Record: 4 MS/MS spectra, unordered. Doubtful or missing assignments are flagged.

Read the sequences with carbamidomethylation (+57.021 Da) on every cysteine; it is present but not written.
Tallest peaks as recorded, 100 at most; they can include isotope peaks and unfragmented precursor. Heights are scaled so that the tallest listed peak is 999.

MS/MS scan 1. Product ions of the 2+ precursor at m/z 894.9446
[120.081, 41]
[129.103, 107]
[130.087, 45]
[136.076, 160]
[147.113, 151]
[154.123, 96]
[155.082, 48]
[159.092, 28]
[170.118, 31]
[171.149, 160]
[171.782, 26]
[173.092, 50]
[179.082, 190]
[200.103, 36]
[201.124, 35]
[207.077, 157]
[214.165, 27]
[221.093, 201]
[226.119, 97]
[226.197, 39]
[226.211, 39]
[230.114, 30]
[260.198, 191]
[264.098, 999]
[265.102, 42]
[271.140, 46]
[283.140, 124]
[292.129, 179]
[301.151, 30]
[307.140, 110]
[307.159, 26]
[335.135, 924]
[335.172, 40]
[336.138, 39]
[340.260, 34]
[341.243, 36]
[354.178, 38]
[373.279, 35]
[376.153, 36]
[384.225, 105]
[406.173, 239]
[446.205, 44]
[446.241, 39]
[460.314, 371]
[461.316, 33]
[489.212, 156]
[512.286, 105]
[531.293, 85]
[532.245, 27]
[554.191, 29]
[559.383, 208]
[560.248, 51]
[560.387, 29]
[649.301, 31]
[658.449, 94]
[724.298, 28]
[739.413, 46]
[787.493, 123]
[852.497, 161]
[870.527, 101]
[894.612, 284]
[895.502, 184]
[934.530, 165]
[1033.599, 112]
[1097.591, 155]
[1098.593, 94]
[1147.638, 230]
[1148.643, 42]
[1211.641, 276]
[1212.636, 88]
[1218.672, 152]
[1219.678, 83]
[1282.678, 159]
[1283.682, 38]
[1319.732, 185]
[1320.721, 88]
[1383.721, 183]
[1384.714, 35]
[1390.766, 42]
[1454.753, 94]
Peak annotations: 147.113 [y1 +K]; 260.198 [y2 +L]; 373.279 [y3 +L]; 460.314 [y4 +S]; 559.383 [y5 +V]; 658.449 [y6 +V]; 787.493 [y7 +E]; 934.530 [y8 +M[+15.9949]]; 1097.591 [y9 +Y]; 1211.641 [y10 +N]; 1282.678 [y11 +A]; 1383.721 [y12 +T]; 1454.753 [y13 +A]; 207.077 [b1 +[+43.0058]-Y]; 264.098 [b2 +G]; 335.135 [b3 +A]; 406.173 [b4 +A]; 129.103 [y1-H2O]; 130.087 [y1-NH3]; 870.527 [y8-CH4SO]; 1033.599 [y9-CH4SO]; 1147.638 [y10-CH4SO]; 1218.672 [y11-CH4SO]; 1390.766 [y13-CH4SO]; 489.212 [b5-H2O]; 560.248 [b6-H2O]; 179.082 [a1]; 307.140 [a3]; 155.082 [AT-H2O internal]; 173.092 [AT internal]; 200.103 [GAA internal]; 201.124 [SL internal]; 301.151 [GAAT internal]; 376.153 [M[+15.9949]EV internal]; 554.191 [NYM[+15.9949]E internal]; 136.076 [Imm-Y]; 265.102 [b2 isotope]; 336.138 [b3 isotope]; 461.316 [y4 isotope]; 560.387 [y5 isotope]; 1098.593 [y9 isotope]; 1148.643 [y10-CH4SO isotope]; 1212.636 [y10 isotope]; 1219.678 [y11-CH4SO isotope]; 1283.682 [y11 isotope]; 1384.714 [y12 isotope]
Ranked matches:
1. [+43.0058]-YGAATANYM[+15.9949]EVVSLLK, 0.85
2. none of these, 0.15

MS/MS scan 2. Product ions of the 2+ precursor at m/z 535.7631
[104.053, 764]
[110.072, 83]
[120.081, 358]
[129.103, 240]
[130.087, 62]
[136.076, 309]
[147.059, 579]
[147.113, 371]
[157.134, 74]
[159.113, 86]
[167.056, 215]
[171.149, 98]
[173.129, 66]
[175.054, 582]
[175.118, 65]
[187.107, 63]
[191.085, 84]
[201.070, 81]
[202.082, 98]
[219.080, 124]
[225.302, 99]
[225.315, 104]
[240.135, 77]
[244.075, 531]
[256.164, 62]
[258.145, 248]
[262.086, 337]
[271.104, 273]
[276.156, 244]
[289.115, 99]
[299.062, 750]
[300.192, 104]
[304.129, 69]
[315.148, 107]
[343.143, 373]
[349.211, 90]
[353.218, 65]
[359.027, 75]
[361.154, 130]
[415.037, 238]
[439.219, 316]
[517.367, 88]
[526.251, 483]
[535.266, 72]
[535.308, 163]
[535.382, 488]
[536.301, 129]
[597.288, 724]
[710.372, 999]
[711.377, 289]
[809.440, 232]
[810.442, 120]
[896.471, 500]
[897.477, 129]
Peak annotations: 147.113 [y1 +K]; 276.156 [y2 +E]; 439.219 [y3 +Y]; 526.251 [y4 +S]; 597.288 [y5 +A]; 710.372 [y6 +L]; 809.440 [y7 +V]; 896.471 [y8 +S]; 175.054 [b1 +[+43.0058]-M]; 262.086 [b2 +S]; 361.154 [b3 +V]; 129.103 [y1-H2O]; 130.087 [y1-NH3]; 258.145 [y2-H2O]; 244.075 [b2-H2O]; 343.143 [b3-H2O]; 147.059 [a1]; 159.113 [SV-CO internal]; 187.107 [SV internal]; 300.192 [SVL internal]; 104.053 [Imm-M]; 136.076 [Imm-Y]; 711.377 [y6 isotope]; 810.442 [y7 isotope]; 897.477 [y8 isotope]
Ranked matches:
1. [+43.0058]-MSVLASYEK, 0.90

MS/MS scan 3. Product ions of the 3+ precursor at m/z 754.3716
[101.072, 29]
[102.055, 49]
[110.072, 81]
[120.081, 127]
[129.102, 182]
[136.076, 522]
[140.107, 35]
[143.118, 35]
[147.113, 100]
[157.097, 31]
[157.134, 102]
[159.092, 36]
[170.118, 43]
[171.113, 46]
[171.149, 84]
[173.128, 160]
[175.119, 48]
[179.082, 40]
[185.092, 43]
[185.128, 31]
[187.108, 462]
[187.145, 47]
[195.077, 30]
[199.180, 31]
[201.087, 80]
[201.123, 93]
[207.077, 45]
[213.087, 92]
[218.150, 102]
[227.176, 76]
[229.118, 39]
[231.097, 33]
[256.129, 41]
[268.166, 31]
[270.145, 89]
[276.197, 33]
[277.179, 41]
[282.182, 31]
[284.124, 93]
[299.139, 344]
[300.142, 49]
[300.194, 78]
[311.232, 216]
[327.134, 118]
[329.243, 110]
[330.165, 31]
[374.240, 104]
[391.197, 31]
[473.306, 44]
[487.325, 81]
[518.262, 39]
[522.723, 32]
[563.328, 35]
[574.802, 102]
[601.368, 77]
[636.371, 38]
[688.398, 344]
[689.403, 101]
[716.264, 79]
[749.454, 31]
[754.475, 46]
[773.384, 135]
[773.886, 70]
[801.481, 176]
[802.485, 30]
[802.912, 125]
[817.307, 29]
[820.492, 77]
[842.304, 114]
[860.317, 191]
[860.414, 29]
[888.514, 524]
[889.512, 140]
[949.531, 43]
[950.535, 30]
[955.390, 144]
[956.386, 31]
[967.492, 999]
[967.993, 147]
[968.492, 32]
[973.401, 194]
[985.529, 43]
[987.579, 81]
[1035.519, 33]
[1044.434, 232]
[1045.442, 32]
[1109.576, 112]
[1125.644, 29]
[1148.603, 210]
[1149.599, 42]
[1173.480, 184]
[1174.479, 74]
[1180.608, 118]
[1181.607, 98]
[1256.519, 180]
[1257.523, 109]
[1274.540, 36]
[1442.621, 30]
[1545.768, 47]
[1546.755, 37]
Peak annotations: 147.113 [y1 +K]; 218.150 [y2 +A]; 374.240 [y4 +GV]; 487.325 [y5 +L]; 601.368 [y6 +N]; 688.398 [y7 +S]; 801.481 [y8 +I]; 888.514 [y9 +S]; 987.579 [y10 +V]; 207.077 [b1 +[+43.0058]-Y]; 716.264 [b5]; 860.317 [b7 +GS]; 973.401 [b8 +L]; 1044.434 [b9 +A]; 522.723 [b9^2+]; 1173.480 [b10 +E]; 1274.540 [b11 +T]; 129.102 [y1-H2O]; 201.123 [y2-NH3]; 300.194 [y3-NH3]; 842.304 [b7-H2O]; 955.390 [b8-H2O]; 1256.519 [b11-H2O]; 1442.621 [b13-H2O]; 179.082 [a1]; 143.118 [LG-CO internal]; 157.097 [GV internal]; 157.134 [LA-CO internal]; 171.113 [LG internal]; 185.128 [LA internal]; 187.108 [VS internal]; 201.087 [AE internal]; 213.087 [ET-H2O internal]; 231.097 [ET internal]; 330.165 [ETV internal]; 102.055 [Imm-E]; 110.072 [Imm-H]; 136.076 [Imm-Y]; 689.403 [y7 isotope]; 802.485 [y8 isotope]; 889.512 [y9 isotope]; 956.386 [b8-H2O isotope]; 1045.442 [b9 isotope]; 1174.479 [b10 isotope]; 1257.523 [b11-H2O isotope]
Ranked matches:
1. [+43.0058]-YENHEGSLAETVSISNLGVAK, 0.80
2. none of these, 0.20

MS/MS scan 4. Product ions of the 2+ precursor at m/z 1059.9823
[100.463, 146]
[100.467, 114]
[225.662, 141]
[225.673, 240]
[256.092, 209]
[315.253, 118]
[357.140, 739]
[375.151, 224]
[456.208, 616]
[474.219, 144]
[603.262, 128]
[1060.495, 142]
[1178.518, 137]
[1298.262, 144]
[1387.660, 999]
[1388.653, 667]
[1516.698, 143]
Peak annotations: 1387.660 [y12]; 1516.698 [y13 +E]; 375.151 [b3 +[+43.0058]-TET]; 474.219 [b4 +V]; 603.262 [b5 +E]; 256.092 [b2-H2O]; 357.140 [b3-H2O]; 456.208 [b4-H2O]; 1388.653 [y12 isotope]
Ranked matches:
1. [+43.0058]-TETVEEPLEEDEAAKEEK, 0.40
2. none of these, 0.60

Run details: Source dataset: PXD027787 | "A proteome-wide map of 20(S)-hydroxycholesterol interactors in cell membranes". Taxon: Mus musculus. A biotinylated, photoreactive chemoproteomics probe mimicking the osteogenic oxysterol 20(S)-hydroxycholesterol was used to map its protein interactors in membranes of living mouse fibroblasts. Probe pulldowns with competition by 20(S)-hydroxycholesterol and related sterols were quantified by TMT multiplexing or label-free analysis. Sample conditions: strain: NIH3T3; material: cell lysate; extract: biotinylated 20(S)-hydroxycholesterol probe pulldown. The digestion used trypsin. The fragments were produced by HCD.